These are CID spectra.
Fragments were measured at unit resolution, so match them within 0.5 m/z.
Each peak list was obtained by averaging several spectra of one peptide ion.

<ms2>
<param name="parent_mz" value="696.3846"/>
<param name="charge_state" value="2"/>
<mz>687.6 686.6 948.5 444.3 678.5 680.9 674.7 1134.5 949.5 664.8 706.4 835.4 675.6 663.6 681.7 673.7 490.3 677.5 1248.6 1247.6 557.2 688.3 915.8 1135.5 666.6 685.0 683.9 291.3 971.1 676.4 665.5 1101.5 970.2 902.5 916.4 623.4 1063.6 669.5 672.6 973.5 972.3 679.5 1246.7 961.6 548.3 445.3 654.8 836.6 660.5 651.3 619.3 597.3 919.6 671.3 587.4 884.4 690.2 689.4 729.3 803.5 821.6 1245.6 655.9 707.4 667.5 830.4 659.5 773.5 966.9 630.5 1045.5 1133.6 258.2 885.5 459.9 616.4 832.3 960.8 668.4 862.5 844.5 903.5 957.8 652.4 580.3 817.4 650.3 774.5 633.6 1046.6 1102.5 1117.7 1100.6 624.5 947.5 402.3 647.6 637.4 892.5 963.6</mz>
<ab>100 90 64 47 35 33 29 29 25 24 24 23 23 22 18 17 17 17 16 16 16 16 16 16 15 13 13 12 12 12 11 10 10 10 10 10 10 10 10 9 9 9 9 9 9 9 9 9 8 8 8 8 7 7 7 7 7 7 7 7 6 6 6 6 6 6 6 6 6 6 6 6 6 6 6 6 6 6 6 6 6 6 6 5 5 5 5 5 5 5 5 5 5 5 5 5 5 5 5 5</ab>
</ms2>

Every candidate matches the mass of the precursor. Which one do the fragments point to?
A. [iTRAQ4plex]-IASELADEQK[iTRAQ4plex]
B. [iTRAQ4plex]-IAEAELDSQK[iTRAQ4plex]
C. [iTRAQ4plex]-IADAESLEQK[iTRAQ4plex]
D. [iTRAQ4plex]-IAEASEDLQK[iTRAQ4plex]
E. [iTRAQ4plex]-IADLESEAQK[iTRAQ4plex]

[iTRAQ4plex]-IADLESEAQK[iTRAQ4plex], listed as E. b and y ion matches: 10 for A, 6 for B, 10 for C, 8 for D and 16 for E.

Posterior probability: 0.99
Marked peaks:
| m/z | ion |
|---|---|
| 258.2 | b1 |
| 291.3 | y1 |
| 402.3 | y2-NH3 |
| 444.3 | b3 |
| 445.3 | b3 13C |
| 490.3 | y3 |
| 557.2 | b4 |
| 619.3 | y4 |
| 686.6 | b5 |
| 687.6 | prec-H2O++ |
| 706.4 | y5 |
| 707.4 | y5 13C |
| 773.5 | b6 |
| 817.4 | y6-H2O |
| 835.4 | y6 |
| 836.6 | y6 13C |
| 884.4 | b7-H2O |
| 902.5 | b7 |
| 903.5 | b7 13C |
| 948.5 | y7 |
| 949.5 | y7 13C |
| 973.5 | b8 |
| 1045.5 | y8-H2O |
| 1063.6 | y8 |
| 1101.5 | b9 |
| 1102.5 | b9 13C |
| 1117.7 | y9-NH3 |
| 1134.5 | y9 |
| 1135.5 | y9 13C |